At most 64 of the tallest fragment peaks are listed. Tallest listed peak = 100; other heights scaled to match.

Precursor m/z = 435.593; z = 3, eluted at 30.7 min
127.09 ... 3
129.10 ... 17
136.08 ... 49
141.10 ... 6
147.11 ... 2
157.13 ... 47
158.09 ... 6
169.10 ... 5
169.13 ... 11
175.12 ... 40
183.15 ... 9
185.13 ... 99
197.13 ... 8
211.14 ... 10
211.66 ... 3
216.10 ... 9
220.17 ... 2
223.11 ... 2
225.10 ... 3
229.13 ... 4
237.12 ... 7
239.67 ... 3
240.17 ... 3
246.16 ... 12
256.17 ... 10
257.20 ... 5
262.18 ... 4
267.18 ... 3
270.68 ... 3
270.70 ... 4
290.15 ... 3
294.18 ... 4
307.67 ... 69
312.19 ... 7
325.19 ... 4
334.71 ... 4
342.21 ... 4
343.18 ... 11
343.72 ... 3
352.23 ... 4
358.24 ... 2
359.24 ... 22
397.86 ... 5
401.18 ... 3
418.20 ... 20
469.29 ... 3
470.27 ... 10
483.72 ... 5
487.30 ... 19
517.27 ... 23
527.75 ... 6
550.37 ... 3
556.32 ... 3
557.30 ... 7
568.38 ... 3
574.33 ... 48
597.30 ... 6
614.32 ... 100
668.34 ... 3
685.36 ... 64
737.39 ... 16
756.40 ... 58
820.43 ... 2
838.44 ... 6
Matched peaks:
175.12: y1
246.16: y2
359.24: y3
487.30: y4
574.33: y5
737.39: y6
838.44: y7
257.20: b2
129.10: b2++
568.38: b5
158.09: y1-NH3
229.13: y2-NH3
342.21: y3-NH3
469.29: y4-H2O
470.27: y4-NH3
556.32: y5-H2O
557.30: y5-NH3
820.43: y7-H2O
240.17: b2-NH3
550.37: b5-H2O
294.18: int. PLT-H2O
312.19: int. PLT
136.08: immonium Y
Sequences that fit: {"KKPLTYSQLAR": "99%"}
PTMs: none | Chemical formula: C59H101N17O16 | Theoretical neutral mass: 1303.7612 Da | Cleavages seen: 8 of 10 | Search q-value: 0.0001 | Protein match: SH3 domain-containing protein (AXG93_909s1190, A0A176VEG8) | Protein positions: 74-84 | Organism: Marchantia polymorpha | Precursor neutral mass: 1303.757 Da | Residues whose order the peaks leave open: P3-L4
Probable co-eluting peptide: IAAPVQDR, 2+, precursor 435.24. Ions: b2 185.13, b3 256.17, y2 290.15, y3 418.20, y4 517.27, y5 614.32, y6 685.36, y7 756.40

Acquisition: Species of origin: Marchantia polymorpha. Peptides were generated by digestion with trypsin. Instrument = Orbitrap Exploris 480; fragmentation = HCD.